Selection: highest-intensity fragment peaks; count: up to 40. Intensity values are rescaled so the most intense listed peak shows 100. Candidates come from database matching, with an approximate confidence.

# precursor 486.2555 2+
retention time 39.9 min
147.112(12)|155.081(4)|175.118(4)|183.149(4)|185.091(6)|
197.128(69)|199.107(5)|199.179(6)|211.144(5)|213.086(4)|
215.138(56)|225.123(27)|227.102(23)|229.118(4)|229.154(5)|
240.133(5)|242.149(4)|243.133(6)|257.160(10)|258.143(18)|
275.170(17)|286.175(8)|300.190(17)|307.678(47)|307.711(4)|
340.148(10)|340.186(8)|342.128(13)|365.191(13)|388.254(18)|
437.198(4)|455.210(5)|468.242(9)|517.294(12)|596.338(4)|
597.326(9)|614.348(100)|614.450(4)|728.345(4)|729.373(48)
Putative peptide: EIDPEIQK, 75% / ELDPEIQK, 25%
These differ only by I and L, which have the same mass.
Observed mass: 970.496 Da
Fragment matches (best match): 614.348 is y5 | 215.138 is a2 | 729.373 is y6 | 307.678 is y5(2+) | 225.123 is b2-H2O | 227.102 is internal PE | 388.254 is y3 | 258.143 is y2-NH3 | 275.170 is y2 | 365.191 is y6(2+) | 342.128 is internal DPE | 147.112 is y1 | 517.294 is y4 | 340.148 is b3-H2O | 257.160 is y2-H2O | 597.326 is y5-NH3 | 468.242 is internal PEIQ | 340.186 is internal PEI | 243.133 is b2 | 185.091 is internal DP-CO | 199.107 is internal PE-CO | 455.210 is b4 | 213.086 is internal DP | 437.198 is b4-H2O | 242.149 is internal IQ | 596.338 is y5-H2O | 229.118 is internal ID

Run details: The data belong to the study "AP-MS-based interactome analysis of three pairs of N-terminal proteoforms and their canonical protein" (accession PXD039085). Sample species: Homo sapiens. Experimental condition: strain: HEK293T; material: cells (anti-FLAG pull-down from lysate); treatment: bait PAIP1-FLAG canonical (full-length). Protein digestion was performed with trypsin. Instrument = Q Exactive HF; fragmentation = HCD.